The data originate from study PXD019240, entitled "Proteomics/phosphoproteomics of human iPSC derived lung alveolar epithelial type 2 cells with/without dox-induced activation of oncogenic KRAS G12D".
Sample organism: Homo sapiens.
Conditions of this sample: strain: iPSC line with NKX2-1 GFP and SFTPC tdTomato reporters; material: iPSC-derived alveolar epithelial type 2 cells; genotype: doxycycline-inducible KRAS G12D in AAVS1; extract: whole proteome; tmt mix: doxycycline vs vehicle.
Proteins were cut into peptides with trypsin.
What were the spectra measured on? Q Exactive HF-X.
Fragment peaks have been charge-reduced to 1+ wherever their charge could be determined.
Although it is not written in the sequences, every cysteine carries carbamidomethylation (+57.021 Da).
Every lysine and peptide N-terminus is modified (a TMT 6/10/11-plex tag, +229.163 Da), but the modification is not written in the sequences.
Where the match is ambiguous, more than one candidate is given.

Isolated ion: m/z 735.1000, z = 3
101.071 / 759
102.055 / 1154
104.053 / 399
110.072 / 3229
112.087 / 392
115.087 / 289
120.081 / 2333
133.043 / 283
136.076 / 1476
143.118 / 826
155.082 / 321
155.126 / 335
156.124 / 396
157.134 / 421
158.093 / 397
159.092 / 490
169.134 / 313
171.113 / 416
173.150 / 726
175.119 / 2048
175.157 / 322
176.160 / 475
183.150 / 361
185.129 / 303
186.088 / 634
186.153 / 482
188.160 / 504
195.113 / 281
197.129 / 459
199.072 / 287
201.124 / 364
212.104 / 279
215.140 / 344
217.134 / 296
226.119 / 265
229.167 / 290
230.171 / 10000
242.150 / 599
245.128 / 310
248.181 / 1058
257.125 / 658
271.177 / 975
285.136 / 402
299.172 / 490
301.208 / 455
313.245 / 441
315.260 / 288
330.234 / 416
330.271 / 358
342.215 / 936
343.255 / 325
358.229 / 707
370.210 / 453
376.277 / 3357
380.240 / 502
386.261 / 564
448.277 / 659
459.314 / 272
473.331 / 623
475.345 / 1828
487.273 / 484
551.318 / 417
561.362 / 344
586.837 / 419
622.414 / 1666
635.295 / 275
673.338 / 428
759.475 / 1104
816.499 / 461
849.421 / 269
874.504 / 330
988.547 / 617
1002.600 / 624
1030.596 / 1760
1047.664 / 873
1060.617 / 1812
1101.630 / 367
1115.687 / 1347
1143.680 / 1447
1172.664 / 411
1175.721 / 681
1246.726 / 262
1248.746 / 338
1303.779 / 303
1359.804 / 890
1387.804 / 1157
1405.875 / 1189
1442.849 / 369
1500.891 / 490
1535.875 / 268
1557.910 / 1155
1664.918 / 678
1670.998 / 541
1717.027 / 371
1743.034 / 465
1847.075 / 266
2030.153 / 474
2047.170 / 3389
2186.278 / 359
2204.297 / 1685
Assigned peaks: y1 = 175.119, y8 = 816.499, y10 = 1060.617, y14 = 1717.027, b1 = 358.229, b2 = 487.273, b4 = 673.338, b5 = 1030.596, b6 = 1143.680, b8 = 1387.804, b9 = 1500.891, b10 = 1557.910, b11 = 1670.998, y1-NH3 = 158.093, y2-NH3 = 245.128, a1 = 330.234, a5 = 1002.600, a6 = 1115.687, a8 = 1359.804, internal GLA = 242.150, imm(Q) = 101.071, imm(E) = 102.055, imm(R-NH3) = 112.087, imm(F) = 120.081, cleaved tag = 230.171
Putative peptide: QEGEKLPFLGLALSSR (confidence 0.99)
Modifications: only the fixed ones
Formula: C94[13C]8H169N23[15N]2O28
Calculated monoisotopic mass: 2202.2778 Da
Precursor error: +0.2 ppm
Intensity explained: 40%
Organism: Homo sapiens
Order not shown by the fragments: G3-E4, P7-F8, A12-S15